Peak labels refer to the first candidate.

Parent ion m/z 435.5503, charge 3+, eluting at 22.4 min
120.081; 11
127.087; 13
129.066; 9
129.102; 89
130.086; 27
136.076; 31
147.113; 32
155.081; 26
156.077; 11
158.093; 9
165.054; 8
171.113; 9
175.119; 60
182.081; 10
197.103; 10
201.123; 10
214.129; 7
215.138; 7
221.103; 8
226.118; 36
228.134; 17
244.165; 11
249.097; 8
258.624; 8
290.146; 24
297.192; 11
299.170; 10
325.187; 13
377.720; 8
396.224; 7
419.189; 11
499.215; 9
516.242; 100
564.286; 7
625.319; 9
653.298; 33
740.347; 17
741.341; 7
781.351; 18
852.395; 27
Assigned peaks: 516.242 is y4; 175.119 is y1; 226.118 is b3; 653.298 is y5; 852.395 is y7; 155.081 is internal PG; 290.146 is y2; 781.351 is y6; 228.134 is internal GAV; 127.087 is internal PG-CO; 325.187 is internal PGAV; 419.189 is y3; 299.170 is internal VAQ; 158.093 is y1-NH3; 129.066 is b2; 171.113 is internal AV; 499.215 is y4-NH3; 258.624 is y4++; 396.224 is internal PGAVA
Proposed sequence: GAPGAVAQHPEDR (firm)
Modifications: none
Theoretical neutral mass: 1303.6269 Da
Cleavages seen: 9 of 12

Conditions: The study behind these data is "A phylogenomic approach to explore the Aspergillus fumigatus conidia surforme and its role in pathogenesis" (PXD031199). Recorded for this sample: material: conidial surface peptides (trypsin shaving); medium: potato dextrose agar. enzyme=trypsin. The measurements were made on Q Exactive HF.